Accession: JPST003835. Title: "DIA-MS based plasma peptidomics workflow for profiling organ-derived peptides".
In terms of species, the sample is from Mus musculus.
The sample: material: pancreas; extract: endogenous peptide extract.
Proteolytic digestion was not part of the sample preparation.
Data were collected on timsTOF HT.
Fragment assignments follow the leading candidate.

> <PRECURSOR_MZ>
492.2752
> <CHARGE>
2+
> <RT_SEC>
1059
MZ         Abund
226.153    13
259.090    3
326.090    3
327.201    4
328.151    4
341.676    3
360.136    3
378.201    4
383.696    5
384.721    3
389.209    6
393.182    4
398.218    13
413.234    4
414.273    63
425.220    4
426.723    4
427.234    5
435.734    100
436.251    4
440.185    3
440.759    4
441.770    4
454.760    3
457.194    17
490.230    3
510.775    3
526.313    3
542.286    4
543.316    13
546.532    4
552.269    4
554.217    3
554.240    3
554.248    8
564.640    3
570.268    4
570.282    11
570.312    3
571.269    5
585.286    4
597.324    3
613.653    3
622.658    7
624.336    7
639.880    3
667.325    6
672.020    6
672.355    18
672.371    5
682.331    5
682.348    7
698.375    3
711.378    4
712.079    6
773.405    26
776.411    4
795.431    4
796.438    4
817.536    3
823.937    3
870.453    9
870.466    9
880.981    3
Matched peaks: 414.273 = y4, 543.316 = y5 +E, 672.355 = y6 +E, 773.405 = y7 +T, 870.453 = y8 +P, 435.734 = y8(2+), 570.282 = b5, 667.325 = b6 +P, 795.431 = b7 +K, 398.218 = b7(2+), 454.760 = b8(2+) +L, 378.201 = y7-18(2+), 426.723 = y8-18(2+), 552.269 = b5-18, 389.209 = b7-18(2+), 542.286 = a5, 328.151 = int(PTE), 457.194 = int(PTEE), 554.248 = int(PTEEP), 682.348 = int(PTEEPK)
Best match: LPTEEPKLG 0.99
Modified residues: none
Chemical formula: C44H74N10O15
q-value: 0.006